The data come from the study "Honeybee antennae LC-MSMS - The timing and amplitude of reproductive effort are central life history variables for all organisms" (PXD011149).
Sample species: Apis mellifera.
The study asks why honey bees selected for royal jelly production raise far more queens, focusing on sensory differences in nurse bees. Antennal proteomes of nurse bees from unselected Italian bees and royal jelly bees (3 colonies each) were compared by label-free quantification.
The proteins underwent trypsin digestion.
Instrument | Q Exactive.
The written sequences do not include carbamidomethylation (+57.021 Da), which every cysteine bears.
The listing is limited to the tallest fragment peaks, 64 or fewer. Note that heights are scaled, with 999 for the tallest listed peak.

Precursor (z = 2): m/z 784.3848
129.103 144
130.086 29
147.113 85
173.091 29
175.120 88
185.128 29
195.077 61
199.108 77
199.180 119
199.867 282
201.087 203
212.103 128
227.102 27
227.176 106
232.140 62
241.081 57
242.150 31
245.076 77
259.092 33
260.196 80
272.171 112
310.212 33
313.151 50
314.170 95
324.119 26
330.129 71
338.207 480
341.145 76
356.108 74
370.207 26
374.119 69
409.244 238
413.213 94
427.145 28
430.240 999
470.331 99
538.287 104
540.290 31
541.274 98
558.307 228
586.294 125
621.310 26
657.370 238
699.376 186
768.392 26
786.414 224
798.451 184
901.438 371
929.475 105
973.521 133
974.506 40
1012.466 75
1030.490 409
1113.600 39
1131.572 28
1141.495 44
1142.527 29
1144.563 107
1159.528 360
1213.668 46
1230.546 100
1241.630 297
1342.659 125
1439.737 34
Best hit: (pyro)-QILAEEDEVQPTGR
How sure: secure, 99%
Lower-ranked matches: none
Chemical formula: C66H106N18O26 | Precursor error: +1.6 ppm | Cleavages seen: 10 of 13 | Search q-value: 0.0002 | Neutral mass: 1566.755 Da | Order taken from the database: Q1-L3, P11-T12
Peak identities:
173.091,internal AE-CO
175.120,y1
185.128,internal LA
199.108,internal PT
201.087,internal AE
232.140,y2
241.081,internal EE-H2O
245.076,internal ED
259.092,internal EE
310.212,a3
314.170,internal LAE
330.129,internal AEE
338.207,b3
356.108,internal EED-H2O
374.119,internal EED
409.244,b4
413.213,y4-NH3
430.240,y4
538.287,b5
540.290,y5-H2O
541.274,y5-NH3
558.307,y5
657.370,y6
768.392,y7-H2O
786.414,y7
901.438,y8
1012.466,y9-H2O
1030.490,y9
1141.495,y10-H2O
1159.528,y10
1230.546,y11
Probable co-eluting peptide: LITPNTMVLGQEPR, charge 2, m/z 784.93; its peaks: b2 227.176, y2 272.171, y5 586.294, y6 699.376, y7 798.451, y11 1241.630